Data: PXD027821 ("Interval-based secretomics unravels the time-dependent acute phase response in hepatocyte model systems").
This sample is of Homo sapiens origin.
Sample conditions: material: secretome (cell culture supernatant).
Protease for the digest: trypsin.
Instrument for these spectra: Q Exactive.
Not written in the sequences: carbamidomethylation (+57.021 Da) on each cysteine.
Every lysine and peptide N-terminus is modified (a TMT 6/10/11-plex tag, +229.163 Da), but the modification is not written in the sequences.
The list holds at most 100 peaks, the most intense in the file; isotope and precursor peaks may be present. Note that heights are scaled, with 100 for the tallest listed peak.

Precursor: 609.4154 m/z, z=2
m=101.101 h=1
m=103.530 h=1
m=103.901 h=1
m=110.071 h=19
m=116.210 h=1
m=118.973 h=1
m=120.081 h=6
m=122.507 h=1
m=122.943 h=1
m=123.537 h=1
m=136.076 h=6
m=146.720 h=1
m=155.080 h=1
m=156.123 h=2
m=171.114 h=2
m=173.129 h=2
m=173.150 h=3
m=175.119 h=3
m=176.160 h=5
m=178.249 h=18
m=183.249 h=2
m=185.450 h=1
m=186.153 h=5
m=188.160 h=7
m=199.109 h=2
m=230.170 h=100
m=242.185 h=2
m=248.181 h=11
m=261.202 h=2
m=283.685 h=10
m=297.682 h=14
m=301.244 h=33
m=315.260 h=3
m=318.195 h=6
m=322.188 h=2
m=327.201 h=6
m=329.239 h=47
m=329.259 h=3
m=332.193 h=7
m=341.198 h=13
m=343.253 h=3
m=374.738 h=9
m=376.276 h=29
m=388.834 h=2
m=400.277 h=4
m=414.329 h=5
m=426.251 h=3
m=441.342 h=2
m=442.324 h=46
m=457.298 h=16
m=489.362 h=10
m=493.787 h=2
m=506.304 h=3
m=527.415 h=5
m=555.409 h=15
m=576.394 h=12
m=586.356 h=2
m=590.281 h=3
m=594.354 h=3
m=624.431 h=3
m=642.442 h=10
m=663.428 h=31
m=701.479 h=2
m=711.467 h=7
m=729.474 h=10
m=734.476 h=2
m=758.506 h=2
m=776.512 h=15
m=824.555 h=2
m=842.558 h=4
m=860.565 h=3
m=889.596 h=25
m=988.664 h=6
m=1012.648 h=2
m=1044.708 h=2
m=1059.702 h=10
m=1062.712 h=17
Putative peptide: VLISSLK
Match confidence: 95%
Alternative assignments: none found
Mods: only the fixed ones; Molecular formula: C51[13C]8H106N10[15N]2O14; Theoretical neutral mass: 1216.8161 Da; Error: +0.2 ppm; Share of listed intensity explained: 61%; Neutral mass: 1216.816 Da
Annotated peaks:
whole tag 230.17
a1 301.24
b1 329.24
y1 376.28
a2 414.33
b2 442.32
y2 489.36
a3 527.42
b3 555.41
y3 576.39
b4-18 624.43
b4 642.44
y4 663.43
a5 701.48
b5-18 711.47
b5 729.47
y5-18 758.51
y5 776.51
b6-18 824.56
b6 842.56
y6 889.60